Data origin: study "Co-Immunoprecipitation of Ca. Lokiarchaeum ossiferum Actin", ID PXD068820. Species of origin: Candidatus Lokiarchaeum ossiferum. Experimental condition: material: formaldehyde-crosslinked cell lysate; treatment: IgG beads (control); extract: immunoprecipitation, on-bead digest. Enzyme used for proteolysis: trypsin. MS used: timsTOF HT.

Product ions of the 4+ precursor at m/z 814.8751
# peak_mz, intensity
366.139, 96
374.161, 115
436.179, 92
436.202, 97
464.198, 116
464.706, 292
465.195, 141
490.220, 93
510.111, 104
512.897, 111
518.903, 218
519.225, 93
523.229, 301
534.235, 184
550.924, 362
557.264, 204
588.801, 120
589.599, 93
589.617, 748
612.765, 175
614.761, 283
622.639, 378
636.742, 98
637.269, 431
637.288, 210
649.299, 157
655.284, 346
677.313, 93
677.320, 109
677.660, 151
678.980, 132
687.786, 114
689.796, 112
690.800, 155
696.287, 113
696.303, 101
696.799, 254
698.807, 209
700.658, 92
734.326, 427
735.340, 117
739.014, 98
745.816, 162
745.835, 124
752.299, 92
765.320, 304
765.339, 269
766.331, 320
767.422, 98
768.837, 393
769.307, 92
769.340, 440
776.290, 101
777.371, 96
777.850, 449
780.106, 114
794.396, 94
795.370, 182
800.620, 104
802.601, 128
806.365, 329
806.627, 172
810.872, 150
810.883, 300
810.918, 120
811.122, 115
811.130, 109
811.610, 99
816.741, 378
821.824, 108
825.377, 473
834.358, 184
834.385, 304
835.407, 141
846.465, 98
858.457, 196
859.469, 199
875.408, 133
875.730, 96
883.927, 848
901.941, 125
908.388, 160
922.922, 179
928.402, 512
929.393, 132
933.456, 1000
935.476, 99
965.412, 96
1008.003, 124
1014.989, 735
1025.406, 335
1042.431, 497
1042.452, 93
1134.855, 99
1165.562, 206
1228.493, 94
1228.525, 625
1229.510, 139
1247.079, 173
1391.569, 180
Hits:
* LTAHHC(cam)GMGTASTAASIVVYWNYQNSTC(cam)R	confident, 99%
Formula: C138H210N42O44S3
Calculated monoisotopic mass: 3255.4648 Da
Cleavages seen: 16 of 28
Taxon: Achromobacter lyticus
Observed mass: 3255.471 Da
Explained peaks:
b_19++ 933.456
b_18++ 883.927
b_18+++ 589.617
b_20++ 1014.989
y_9 1228.525
y_7 928.402
y_8 1042.431
b_17-H2O++ 825.377
b_16++ 777.850
b_16-H2O++ M+1 769.340
y_5 637.269
b_15++ 734.326
b_16-H2O++ 768.837
b_19+++ 622.639
y_8-NH3 1025.406
b_17++ 834.385
y_4 523.229
y_7++ 464.706
y_9++ 614.761
y_6 765.339
b_16+++ 518.903
b_14++ 698.807
y_12++ 795.370
y_10 1391.569
b_12++ 612.765
b_8 908.388
y_11++ 745.835
internal-YWN 464.198
y_6-H2O++ 374.161
y_10-NH3++ 687.786
y_10++ 696.287
b_14-H2O++ 689.796
b_21+++ 739.014
y_3 436.202
b_9 965.412